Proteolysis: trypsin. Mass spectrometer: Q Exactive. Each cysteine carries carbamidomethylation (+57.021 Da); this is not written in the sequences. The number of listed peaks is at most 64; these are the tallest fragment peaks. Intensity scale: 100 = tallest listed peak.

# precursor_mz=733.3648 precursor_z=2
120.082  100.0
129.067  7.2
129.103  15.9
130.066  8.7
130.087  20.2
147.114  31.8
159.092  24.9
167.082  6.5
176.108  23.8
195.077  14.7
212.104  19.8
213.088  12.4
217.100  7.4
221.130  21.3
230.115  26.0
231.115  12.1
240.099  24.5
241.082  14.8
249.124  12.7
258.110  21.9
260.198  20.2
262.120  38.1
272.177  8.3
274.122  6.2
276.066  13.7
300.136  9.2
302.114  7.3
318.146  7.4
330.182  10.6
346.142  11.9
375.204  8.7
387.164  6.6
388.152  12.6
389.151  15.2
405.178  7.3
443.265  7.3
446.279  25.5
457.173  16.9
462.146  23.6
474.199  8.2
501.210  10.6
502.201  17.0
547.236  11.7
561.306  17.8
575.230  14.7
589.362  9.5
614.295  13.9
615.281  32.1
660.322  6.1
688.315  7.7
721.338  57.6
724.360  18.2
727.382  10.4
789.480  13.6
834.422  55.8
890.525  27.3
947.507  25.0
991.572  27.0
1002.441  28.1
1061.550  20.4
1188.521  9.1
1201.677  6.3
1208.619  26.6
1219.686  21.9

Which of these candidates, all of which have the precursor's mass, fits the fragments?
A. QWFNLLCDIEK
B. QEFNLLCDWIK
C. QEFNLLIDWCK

B = QEFNLLCDWIK. Matching b and y ions: 1 for A, 11 for B and 8 for C.

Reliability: 0.99
Peak identities:
imm. F: 120.08
y1-H2O: 129.10
y1-NH3: 130.09
y1: 147.11
imm. W: 159.09
a2: 230.12
b2-H2O: 240.10
b2-NH3: 241.08
b2: 258.11
y2: 260.20
internal FN: 262.12
internal LC: 274.12
internal CD: 276.07
internal DW: 302.11
internal FNL: 375.20
b3-H2O: 387.16
b3-NH3: 388.15
internal LCD: 389.15
b3: 405.18
y3: 446.28
internal CDW: 462.15
b4-H2O: 501.21
b4-NH3: 502.20
y4: 561.31
internal LCDW: 575.23
b5-H2O: 614.30
b5-NH3: 615.28
y5: 721.34
prec-H2O++: 724.36
b6-H2O: 727.38
y6: 834.42
y7: 947.51
b8-H2O: 1002.44
y8: 1061.55
b9-H2O: 1188.52
y9: 1208.62